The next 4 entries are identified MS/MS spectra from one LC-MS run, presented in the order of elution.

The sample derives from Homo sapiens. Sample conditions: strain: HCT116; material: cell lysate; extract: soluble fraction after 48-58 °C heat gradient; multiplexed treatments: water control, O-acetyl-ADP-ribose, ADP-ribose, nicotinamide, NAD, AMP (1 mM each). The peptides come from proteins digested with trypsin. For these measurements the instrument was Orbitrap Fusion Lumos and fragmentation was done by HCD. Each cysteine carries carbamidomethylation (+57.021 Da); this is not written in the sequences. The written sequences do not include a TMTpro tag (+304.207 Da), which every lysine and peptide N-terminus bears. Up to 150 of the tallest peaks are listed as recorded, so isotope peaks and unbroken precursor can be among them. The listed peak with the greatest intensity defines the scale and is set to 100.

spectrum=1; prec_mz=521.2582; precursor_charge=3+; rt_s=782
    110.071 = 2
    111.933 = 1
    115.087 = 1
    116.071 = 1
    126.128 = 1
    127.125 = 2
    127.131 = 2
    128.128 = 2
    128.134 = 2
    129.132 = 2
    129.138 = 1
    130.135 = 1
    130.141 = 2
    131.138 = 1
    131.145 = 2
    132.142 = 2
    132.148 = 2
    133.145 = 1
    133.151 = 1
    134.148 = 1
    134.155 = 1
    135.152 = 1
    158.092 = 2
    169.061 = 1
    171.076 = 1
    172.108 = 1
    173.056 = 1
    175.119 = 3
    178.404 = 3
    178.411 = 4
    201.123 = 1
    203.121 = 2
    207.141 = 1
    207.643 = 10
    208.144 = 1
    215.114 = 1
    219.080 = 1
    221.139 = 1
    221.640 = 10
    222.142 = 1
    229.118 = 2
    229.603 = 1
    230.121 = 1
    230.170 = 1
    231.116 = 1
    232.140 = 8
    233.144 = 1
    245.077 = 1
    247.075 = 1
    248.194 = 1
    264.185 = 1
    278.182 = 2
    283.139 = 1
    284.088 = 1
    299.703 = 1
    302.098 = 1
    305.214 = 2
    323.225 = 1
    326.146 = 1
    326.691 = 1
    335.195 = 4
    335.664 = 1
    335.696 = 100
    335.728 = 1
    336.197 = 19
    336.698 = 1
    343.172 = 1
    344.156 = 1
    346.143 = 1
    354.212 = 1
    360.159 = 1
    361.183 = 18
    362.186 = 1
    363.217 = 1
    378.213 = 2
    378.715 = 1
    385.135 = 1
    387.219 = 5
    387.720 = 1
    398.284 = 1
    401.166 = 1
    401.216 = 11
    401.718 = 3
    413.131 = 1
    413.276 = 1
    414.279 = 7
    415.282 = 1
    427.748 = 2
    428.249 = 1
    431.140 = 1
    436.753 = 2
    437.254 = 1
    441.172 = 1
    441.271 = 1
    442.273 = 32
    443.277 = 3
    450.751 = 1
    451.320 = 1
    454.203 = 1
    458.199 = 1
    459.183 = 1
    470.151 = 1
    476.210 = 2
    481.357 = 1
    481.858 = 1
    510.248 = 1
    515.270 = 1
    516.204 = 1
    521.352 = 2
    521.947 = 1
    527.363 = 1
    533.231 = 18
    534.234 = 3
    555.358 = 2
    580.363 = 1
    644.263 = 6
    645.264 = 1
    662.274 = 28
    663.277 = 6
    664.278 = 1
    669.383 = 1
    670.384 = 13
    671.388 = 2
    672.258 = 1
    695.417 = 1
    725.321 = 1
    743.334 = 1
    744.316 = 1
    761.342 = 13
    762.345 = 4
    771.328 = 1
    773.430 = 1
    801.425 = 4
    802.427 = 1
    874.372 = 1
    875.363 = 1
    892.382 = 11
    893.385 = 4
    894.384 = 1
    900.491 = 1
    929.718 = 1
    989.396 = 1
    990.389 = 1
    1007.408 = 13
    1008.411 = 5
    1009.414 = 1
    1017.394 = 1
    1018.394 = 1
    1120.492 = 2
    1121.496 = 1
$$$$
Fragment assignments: y1 (175.119); y2 (232.140); y3 (361.183); y4 (476.210); y5 (533.231); y6 (662.274); y7 (761.342); y8 (892.382); y9 (1007.408); y10 (1120.492); b1 (442.273); b1++ (221.640); b2 (555.358); b2++ (278.182); b3 (670.384); b3++ (335.696); b4 (801.425); b4++ (401.216); b5 (900.491); b5++ (450.751); b6++ (515.270); y1-NH3 (158.092); y2-NH3 (215.114); y3-H2O (343.172); y3-NH3 (344.156); y4-H2O (458.199); y4-NH3 (459.183); y4-H2O++ (229.603); y5-NH3 (516.204); y6-H2O (644.263); y7-H2O (743.334); y7-NH3 (744.316); y8-H2O (874.372); y8-NH3 (875.363); y9-H2O (989.396); b3-H2O++ (326.691); a1 (414.279); a2 (527.363); a4 (773.430); int GD (173.056); int ID-CO (201.123); int MV-CO (203.121); int DM-CO (219.080); int ID (229.118); int MV (231.116); int DE (245.077); int DM (247.075); int EGD-H2O (284.088); int EGD (302.098); int DMV (346.143); int IDM (360.159); int VEGD (401.166); int EGDE (431.140); imm. H (110.071); tag ion (305.214); tag reporter (126.128); tag reporter (127.125); tag reporter (127.131); tag reporter (128.128); tag reporter (128.134); tag reporter (129.132); tag reporter (129.138); tag reporter (130.135); tag reporter (130.141); tag reporter (131.138); tag reporter (131.145); tag reporter (132.142); tag reporter (132.148); tag reporter (133.145); tag reporter (133.151); tag reporter (134.148); tag reporter (134.155); tag reporter (135.152); b1++ isotope (222.142); int ID isotope (230.121); y2 isotope (233.144); b3++ isotope (336.197); b3++ 2nd isotope (336.698); y3 isotope (362.186); b4++ isotope (401.718); a1 isotope (415.282); b1 isotope (443.277); y5 isotope (534.234); y6-H2O isotope (645.264); y6 isotope (663.277); y6 2nd isotope (664.278); b3 isotope (671.388); y7 isotope (762.345); b4 isotope (802.427); y8 isotope (893.385); y8 2nd isotope (894.384); y9 isotope (1008.411); y9 2nd isotope (1009.414); y10 isotope (1121.496)
Proposed peptide: HIDMVEGDEGR
Probability: 0.99
Intensity explained: 88% | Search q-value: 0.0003 | Protein's organism: Homo sapiens | Measured neutral mass: 1560.753 Da

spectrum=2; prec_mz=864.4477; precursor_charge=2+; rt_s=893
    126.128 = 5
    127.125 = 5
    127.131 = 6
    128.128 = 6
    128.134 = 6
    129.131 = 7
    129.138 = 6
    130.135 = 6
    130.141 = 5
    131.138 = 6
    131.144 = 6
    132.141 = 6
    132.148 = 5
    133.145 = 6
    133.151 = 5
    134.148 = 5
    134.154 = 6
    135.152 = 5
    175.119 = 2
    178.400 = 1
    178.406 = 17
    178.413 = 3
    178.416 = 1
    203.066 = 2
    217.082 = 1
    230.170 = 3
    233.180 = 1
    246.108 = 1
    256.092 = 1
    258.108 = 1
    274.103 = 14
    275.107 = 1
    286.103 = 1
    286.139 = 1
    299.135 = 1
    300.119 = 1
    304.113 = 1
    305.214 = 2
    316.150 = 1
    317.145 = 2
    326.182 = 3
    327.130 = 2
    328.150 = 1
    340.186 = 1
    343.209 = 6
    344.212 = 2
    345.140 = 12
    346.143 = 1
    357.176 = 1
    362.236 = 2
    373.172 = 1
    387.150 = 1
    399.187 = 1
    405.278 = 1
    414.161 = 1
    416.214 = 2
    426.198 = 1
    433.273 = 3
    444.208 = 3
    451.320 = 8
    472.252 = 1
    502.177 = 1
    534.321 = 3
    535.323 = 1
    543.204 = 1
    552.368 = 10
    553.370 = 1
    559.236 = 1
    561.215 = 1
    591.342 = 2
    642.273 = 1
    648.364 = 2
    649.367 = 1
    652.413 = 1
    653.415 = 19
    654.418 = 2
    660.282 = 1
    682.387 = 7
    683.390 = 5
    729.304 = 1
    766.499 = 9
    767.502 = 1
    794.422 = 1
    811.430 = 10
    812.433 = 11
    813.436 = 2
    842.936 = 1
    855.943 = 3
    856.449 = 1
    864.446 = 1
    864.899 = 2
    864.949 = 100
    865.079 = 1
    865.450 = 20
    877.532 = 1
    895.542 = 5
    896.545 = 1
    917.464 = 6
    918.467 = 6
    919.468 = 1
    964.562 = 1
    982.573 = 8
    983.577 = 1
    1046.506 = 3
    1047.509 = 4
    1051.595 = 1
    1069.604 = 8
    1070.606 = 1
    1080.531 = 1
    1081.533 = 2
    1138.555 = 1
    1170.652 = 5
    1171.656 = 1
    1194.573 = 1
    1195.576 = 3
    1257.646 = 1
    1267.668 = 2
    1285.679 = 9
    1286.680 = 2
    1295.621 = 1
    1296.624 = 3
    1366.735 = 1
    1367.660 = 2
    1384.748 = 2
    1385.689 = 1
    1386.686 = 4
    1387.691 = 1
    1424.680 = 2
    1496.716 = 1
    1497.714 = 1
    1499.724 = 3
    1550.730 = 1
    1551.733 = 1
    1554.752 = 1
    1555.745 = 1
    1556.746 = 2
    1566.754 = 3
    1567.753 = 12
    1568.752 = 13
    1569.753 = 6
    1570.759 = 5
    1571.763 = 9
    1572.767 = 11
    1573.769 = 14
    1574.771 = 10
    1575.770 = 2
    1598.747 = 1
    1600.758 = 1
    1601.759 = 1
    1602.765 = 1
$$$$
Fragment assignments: y1 (175.119); y3 (343.209); y4 (472.252); y6 (682.387); y7 (811.430); y10 (1080.531); y12 (1194.573); y13 (1295.621); b1 (362.236); b2 (433.273); b3 (534.321); b4 (591.342); b5 (648.364); b8 (917.464); b9 (1046.506); b12 (1385.689); y3-NH3 (326.182); a2 (405.278); precursor++ (864.446); tag ion (305.214); tag reporter (126.128); tag reporter (127.125); tag reporter (127.131); tag reporter (128.128); tag reporter (128.134); tag reporter (129.131); tag reporter (129.138); tag reporter (130.135); tag reporter (130.141); tag reporter (131.138); tag reporter (131.144); tag reporter (132.141); tag reporter (132.148); tag reporter (133.145); tag reporter (133.151); tag reporter (134.148); tag reporter (134.154); tag reporter (135.152); y3 isotope (344.212); b3 isotope (535.323); b5 isotope (649.367); y6 isotope (683.390); y7 isotope (812.433); y7 2nd isotope (813.436); b8 isotope (918.467); b8 2nd isotope (919.468); b9 isotope (1047.509)
Proposed peptide: GATGGPGDEPLEPAR
Probability: 0.99
Intensity explained: 31% | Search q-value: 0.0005 | Protein's organism: Homo sapiens | Measured neutral mass: 1726.881 Da

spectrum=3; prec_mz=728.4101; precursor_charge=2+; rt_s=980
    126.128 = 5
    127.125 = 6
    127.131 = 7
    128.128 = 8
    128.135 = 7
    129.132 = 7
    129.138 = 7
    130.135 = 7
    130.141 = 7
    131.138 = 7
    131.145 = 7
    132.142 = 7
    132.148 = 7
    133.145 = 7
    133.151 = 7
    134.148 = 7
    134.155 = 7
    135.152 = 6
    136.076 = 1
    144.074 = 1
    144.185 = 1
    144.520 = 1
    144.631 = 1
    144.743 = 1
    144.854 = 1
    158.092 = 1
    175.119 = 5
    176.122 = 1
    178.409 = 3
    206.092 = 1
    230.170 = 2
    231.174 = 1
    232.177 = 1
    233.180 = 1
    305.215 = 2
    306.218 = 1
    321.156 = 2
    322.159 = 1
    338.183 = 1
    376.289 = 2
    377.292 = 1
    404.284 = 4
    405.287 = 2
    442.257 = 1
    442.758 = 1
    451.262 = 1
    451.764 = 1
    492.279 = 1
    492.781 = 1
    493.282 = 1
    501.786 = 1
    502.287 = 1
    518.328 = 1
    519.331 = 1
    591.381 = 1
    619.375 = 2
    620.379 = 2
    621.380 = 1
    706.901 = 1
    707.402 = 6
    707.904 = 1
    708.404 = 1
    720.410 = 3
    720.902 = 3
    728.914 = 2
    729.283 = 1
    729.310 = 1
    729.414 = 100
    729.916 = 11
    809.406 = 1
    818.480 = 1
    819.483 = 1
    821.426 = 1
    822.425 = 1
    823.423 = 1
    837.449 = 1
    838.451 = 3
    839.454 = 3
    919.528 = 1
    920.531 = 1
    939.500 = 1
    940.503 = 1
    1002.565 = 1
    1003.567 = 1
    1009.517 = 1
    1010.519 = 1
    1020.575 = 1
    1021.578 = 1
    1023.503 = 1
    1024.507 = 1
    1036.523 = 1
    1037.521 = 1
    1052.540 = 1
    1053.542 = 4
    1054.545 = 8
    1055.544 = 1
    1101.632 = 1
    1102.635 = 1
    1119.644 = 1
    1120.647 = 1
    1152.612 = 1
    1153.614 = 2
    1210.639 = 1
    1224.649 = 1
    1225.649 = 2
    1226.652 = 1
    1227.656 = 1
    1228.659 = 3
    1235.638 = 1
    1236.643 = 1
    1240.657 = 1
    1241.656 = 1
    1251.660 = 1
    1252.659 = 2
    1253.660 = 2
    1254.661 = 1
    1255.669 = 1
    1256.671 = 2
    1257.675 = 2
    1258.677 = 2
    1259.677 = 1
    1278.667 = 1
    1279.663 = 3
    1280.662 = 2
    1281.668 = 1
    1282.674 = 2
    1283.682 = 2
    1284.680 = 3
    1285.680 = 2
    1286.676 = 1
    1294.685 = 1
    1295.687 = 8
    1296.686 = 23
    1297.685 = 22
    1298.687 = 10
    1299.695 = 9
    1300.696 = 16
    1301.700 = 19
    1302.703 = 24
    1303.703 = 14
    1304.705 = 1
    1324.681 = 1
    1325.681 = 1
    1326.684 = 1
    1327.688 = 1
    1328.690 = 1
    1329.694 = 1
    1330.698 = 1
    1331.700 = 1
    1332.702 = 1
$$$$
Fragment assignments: y1 (175.119); y2 (338.183); y7 (837.449); y9 (1052.540); b1 (404.284); b2 (518.328); b3 (619.375); y1-NH3 (158.092); y2-NH3 (321.156); a1 (376.289); a3 (591.381); imm. Y (136.076); tag ion (305.215); tag reporter (126.128); tag reporter (127.125); tag reporter (127.131); tag reporter (128.128); tag reporter (128.135); tag reporter (129.132); tag reporter (129.138); tag reporter (130.135); tag reporter (130.141); tag reporter (131.138); tag reporter (131.145); tag reporter (132.142); tag reporter (132.148); tag reporter (133.145); tag reporter (133.151); tag reporter (134.148); tag reporter (134.155); tag reporter (135.152); y1 isotope (176.122); tag ion isotope (306.218); y2-NH3 isotope (322.159); a1 isotope (377.292); b1 isotope (405.287)
Proposed peptide: VNTPTTTVYR
Probability: 0.90
Intensity explained: 28% | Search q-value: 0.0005 | Protein's organism: Homo sapiens | Measured neutral mass: 1454.806 Da

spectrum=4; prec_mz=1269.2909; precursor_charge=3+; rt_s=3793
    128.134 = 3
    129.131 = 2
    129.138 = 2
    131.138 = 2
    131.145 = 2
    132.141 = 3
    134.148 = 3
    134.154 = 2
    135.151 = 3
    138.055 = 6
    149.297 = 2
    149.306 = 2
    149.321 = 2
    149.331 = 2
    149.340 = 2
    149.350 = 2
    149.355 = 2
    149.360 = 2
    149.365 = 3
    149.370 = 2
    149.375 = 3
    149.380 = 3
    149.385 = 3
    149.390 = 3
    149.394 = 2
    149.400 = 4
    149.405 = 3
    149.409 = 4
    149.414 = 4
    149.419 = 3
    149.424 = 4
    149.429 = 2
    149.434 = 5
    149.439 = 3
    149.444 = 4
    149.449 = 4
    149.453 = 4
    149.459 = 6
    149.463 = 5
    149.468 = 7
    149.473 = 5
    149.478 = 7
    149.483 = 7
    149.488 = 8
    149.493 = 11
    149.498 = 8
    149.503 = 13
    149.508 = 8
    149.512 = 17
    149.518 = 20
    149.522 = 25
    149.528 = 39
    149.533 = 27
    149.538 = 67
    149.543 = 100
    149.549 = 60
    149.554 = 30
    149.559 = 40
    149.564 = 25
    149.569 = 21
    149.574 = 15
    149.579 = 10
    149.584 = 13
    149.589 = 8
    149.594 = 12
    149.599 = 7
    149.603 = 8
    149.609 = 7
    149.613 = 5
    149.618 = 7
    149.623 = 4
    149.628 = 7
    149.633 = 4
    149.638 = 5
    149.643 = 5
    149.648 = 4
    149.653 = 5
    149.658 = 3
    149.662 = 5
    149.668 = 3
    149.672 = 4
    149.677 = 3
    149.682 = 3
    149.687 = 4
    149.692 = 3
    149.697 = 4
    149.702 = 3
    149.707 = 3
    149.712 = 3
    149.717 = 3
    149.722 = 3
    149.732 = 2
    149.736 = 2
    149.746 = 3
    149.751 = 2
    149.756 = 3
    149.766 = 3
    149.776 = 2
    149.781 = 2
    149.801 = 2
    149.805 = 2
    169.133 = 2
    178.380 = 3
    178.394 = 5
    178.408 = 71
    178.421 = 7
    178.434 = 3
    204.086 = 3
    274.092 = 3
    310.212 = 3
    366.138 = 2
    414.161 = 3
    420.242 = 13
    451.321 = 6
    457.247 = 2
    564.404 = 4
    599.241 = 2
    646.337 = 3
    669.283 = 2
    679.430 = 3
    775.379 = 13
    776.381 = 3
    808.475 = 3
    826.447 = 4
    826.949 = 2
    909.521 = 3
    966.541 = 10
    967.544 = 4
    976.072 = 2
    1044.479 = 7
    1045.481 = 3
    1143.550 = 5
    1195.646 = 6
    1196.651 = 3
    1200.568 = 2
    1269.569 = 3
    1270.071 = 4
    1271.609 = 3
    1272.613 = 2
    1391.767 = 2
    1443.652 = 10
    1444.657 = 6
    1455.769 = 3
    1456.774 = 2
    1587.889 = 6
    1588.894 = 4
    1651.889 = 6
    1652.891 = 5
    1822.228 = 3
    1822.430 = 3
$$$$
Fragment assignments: y1 (451.321); y2 (564.404); y3 (679.430); y4 (808.475); y5 (909.521); y6 (966.541); y8 (1195.646); y10 (1455.769); y12 (1651.889); y12++ (826.447); b1 (420.242); b3 (646.337); b4 (775.379); b7 (1044.479); b8 (1143.550); b9 (1200.568); b10 (1271.609); b12 (1443.652); y10-CH4SO (1391.767); y12-CH4SO (1587.889); tag reporter (128.134); tag reporter (129.131); tag reporter (129.138); tag reporter (131.138); tag reporter (131.145); tag reporter (132.141); tag reporter (134.148); tag reporter (134.154); tag reporter (135.151); b4 isotope (776.381); y12++ isotope (826.949); y6 isotope (967.544); b7 isotope (1045.481); y8 isotope (1196.651); b10 isotope (1272.613); b12 isotope (1444.657); y10 isotope (1456.774); y12-CH4SO isotope (1588.894); y12 isotope (1652.891)
Proposed peptide: DPEEPGDVGAGDPNSDQGLPVLM(ox)TQGTEDLK
Probability: 0.90
Intensity explained: 15% | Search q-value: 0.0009 | Protein's organism: Homo sapiens | Measured neutral mass: 3804.851 Da